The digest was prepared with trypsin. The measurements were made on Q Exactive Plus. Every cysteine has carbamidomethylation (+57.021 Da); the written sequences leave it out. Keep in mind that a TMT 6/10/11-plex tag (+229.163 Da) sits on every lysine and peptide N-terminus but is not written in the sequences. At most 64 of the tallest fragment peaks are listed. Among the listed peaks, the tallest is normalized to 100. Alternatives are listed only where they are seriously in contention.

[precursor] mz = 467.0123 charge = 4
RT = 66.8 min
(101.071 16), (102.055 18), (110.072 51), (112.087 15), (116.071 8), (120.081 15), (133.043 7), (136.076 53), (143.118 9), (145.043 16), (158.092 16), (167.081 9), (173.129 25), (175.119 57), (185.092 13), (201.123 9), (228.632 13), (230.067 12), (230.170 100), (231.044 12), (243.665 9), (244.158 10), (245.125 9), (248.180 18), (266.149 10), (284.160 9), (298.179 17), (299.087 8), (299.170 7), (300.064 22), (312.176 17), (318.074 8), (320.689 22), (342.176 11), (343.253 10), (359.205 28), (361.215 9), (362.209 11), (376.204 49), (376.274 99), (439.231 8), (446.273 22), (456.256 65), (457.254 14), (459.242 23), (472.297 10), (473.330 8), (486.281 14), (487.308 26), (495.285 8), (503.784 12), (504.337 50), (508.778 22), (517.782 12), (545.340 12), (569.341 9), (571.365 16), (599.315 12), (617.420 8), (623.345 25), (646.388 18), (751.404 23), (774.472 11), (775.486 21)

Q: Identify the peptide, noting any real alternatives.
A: {"GQAHQPSVYVLPPSR": "99%"}

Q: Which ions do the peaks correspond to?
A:
  101.071 Q immonium
  110.072 H immonium
  112.087 R-NH3 immonium
  136.076 Y immonium
  158.092 y1-NH3
  167.081 internal PS-H2O
  175.119 y1
  185.092 internal PS
  228.632 y4(2+)
  230.170 cleaved tag
  245.125 y2-NH3
  266.149 internal PSV-H2O
  284.160 internal PSV
  312.176 b4(2+)
  342.176 y3-NH3
  359.205 y3
  362.209 internal VYV
  376.204 b5(2+)
  439.231 y4-NH3
  456.256 y4
  459.242 b7-H2O(2+)
  508.778 b8-H2O(2+)
  517.782 b8(2+)
  569.341 y5
  599.315 b9(2+)
  623.345 b4
  751.404 b5

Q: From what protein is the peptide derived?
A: Ig-like domain-containing protein (A0A8C0M9A5), residues 424 to 438 (other genes whose proteins hold it: 11).